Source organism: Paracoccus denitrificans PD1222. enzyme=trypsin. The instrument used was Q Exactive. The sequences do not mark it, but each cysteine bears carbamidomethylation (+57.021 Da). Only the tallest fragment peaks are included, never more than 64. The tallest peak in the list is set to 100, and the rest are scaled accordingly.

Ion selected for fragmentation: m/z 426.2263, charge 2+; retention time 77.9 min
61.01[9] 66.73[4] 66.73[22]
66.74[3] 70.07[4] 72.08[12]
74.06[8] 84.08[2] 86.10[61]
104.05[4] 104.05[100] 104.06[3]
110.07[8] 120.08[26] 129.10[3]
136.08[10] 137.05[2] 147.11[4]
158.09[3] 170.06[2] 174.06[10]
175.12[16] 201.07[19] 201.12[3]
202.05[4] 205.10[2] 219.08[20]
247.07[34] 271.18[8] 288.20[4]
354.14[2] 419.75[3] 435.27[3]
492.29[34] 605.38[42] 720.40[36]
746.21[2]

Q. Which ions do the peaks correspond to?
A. imm. L/I 86.10, imm. M 104.05, imm. F 120.08, y1-NH3 158.09, y1 175.12, internal GF 205.10, a2 219.08, b2 247.07, y2-NH3 271.18, y2 288.20, y3 435.27, y4 492.29, y5 605.38, y6 720.40

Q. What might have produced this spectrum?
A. MDLGFLR 0.99

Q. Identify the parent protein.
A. mannose-1-phosphate guanylyltransferase (Pden_4038, A1B9B0), residues 229 to 235.